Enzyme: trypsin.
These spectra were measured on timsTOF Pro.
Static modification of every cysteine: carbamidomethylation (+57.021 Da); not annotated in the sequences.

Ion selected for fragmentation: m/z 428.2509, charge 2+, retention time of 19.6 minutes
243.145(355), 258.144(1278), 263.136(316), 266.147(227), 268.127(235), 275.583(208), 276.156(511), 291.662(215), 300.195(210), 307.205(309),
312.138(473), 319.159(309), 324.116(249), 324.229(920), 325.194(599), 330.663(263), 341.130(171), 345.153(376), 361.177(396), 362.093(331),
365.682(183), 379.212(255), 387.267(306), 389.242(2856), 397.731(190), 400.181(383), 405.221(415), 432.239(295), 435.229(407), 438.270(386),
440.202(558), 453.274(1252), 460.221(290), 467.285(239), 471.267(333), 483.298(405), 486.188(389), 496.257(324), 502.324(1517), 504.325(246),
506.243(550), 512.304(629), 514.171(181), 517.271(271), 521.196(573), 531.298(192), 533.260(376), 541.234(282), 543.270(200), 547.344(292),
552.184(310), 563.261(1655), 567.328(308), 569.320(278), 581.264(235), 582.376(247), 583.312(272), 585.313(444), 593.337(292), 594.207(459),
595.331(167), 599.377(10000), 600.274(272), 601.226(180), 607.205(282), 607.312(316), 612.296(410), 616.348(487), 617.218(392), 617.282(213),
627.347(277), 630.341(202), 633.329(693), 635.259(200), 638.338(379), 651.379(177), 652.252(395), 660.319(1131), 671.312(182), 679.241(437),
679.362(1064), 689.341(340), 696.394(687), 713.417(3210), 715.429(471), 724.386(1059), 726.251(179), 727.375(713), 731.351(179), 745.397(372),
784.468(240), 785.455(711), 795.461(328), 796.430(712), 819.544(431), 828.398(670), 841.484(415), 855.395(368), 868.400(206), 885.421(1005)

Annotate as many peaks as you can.
258.14 -> y2-H2O; 276.16 -> y2; 300.20 -> y5 2+; 324.23 -> internal PIL; 389.24 -> y3; 438.27 -> internal NPIL; 453.27 -> internal PILE; 502.32 -> y4; 599.38 -> y5; 696.39 -> y6-NH3; 713.42 -> y6; 784.47 -> y7

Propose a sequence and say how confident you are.
AANPILEK - 0.99

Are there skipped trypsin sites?
None.

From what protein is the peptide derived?
Amino acid/amide ABC transporter substrate-binding protein, HAAT family (SAMN05444388_105126, A0A1M5NUA1), residues 119 to 126.